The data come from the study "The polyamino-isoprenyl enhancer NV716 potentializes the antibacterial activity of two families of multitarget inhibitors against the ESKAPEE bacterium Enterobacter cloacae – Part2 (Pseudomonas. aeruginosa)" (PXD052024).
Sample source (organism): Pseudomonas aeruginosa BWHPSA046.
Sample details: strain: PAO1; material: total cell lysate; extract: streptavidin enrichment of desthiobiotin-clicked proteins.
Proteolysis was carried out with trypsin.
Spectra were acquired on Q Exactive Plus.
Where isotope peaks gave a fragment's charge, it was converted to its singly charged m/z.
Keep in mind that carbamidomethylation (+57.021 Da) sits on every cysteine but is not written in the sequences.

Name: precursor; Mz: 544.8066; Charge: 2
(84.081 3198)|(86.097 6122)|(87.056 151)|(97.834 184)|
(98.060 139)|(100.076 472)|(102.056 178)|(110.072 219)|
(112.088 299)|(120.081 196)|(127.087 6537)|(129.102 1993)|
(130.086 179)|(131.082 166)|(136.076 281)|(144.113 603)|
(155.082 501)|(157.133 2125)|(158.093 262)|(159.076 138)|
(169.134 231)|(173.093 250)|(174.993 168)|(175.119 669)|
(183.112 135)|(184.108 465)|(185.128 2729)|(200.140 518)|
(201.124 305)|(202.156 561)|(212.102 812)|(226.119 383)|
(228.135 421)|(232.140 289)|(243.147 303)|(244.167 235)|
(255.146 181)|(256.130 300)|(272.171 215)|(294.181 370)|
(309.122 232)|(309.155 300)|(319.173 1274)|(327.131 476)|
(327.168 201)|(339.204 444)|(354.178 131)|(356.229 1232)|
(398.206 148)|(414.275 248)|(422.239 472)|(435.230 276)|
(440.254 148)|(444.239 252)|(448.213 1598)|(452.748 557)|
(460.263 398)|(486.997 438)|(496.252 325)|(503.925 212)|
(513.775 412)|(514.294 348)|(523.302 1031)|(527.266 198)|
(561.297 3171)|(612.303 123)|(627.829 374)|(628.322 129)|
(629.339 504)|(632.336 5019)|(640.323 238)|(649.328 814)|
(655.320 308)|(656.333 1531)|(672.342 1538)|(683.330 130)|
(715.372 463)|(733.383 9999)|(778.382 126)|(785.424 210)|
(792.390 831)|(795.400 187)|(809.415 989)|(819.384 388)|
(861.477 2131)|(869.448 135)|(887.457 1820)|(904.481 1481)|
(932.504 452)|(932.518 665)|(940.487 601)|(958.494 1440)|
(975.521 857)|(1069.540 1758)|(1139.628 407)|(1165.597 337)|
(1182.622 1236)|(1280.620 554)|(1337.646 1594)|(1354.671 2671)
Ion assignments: 175.12 y1 +R, 232.14 y2 +G, 319.17 y3 +S, 448.21 y4 +E, 561.30 y5 +L, 632.34 y6 +A, 733.38 y7 +T, 904.48 y8 +K[Carbamyl], 452.75 y8^2, 975.52 y9 +A, 185.13 b2 +IA, 356.23 b3 +K[Carbamyl], 158.09 y1-NH3, 715.37 y7-H2O, 887.46 y8-NH3, 958.49 y9-NH3, 339.20 b3-NH3, 440.25 b4-NH3, 157.13 a2, 155.08 int. TA-H2O, 173.09 int. TA, 243.15 int. AK[Carbamyl], 86.10 immonium L/I, 102.06 immonium E, 112.09 immonium R-NH3
Proposed peptides:
1. IAK[Carbamyl]TALESGR | 90%
Formula: C45H81N15O16; Explained intensity: 48%; Backbone bonds with an ion: 9 of 9; Taxon: Pseudomonas aeruginosa; Neutral mass: 1087.599 Da; Residues whose order the peaks leave open: none